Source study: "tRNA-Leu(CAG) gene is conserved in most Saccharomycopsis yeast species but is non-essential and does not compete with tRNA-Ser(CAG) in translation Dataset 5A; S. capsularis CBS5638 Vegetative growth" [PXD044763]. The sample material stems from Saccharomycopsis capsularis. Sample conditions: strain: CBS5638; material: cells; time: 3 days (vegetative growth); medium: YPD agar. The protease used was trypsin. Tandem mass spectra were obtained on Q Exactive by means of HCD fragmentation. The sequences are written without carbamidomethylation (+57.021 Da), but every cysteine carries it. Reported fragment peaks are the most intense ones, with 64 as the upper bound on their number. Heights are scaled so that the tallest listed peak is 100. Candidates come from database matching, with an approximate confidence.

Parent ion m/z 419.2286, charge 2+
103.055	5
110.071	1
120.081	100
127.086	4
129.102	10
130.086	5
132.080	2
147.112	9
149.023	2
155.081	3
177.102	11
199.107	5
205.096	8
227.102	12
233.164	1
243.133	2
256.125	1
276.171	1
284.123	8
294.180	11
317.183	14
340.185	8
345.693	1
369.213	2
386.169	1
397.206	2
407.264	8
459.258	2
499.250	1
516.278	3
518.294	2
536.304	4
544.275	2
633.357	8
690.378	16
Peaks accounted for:
m/z 120.081: imm. F
m/z 127.086: internal GP-CO
m/z 129.102: y1-H2O
m/z 130.086: y1-NH3
m/z 147.112: y1
m/z 155.081: internal GP
m/z 177.102: a2
m/z 199.107: internal PE-CO
m/z 205.096: b2
m/z 227.102: internal PE
m/z 243.133: internal EL
m/z 276.171: y2-H2O
m/z 284.123: internal GPE
m/z 294.180: y2
m/z 317.183: y5^2
m/z 340.185: internal PEL
m/z 345.693: y6^2
m/z 397.206: internal GPEL
m/z 407.264: y3
m/z 516.278: a5
m/z 518.294: y4-H2O
m/z 536.304: y4
m/z 544.275: b5
m/z 633.357: y5
m/z 690.378: y6
Likeliest peptide: FGPELFK, 0.99
Modifications: none; Calculated monoisotopic mass: 836.4432 Da; Precursor mass error: -0.7 ppm; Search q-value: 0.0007; Protein: phosphoglycerate mutase (2,3-diphosphoglycerate-dependent) (DASC09_027150, A0AAV5QM16); Neutral mass: 836.443 Da